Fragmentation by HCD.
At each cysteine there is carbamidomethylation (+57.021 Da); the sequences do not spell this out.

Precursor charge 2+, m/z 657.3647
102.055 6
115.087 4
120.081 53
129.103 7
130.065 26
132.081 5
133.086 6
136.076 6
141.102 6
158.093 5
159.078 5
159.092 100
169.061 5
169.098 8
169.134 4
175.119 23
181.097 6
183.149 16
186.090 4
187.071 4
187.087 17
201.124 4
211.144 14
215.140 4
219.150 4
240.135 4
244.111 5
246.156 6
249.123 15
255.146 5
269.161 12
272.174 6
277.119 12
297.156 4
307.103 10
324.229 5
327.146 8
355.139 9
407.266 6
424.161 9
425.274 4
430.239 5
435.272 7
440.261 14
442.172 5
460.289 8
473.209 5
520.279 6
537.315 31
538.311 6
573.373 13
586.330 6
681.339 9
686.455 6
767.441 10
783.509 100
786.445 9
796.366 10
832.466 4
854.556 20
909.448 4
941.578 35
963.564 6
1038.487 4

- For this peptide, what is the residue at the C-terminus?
  R (arginine).

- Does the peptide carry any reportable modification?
  No, none to report.

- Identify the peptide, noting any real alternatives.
  #1 EGWSAPILTLAR - almost certain

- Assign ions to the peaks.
  102.055 a1
141.102 internal AP-CO
158.093 y1-NH3
159.078 a2
159.092 imm W
169.061 b2-H2O
169.098 internal AP
175.119 y1
183.149 internal PI-CO
187.071 b2
211.144 internal PI
215.140 internal LT
246.156 y2
324.229 internal PIL
355.139 b3-H2O
425.274 internal PILT
442.172 b4-H2O
460.289 y4
573.373 y5
686.455 y6
783.509 y7
941.578 y9

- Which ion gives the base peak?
  m/z 159.092 is due to imm W, that is, the immonium ion of tryptophan.

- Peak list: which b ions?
  b2.

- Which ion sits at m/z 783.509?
  That's y7 at m/z 783.509, in other words the last 7 residues (PILTLAR), charge 1+.

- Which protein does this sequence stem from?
  RUN and FYVE domain-containing protein 1 (RUFY1, Q96T51), residues 60 to 71.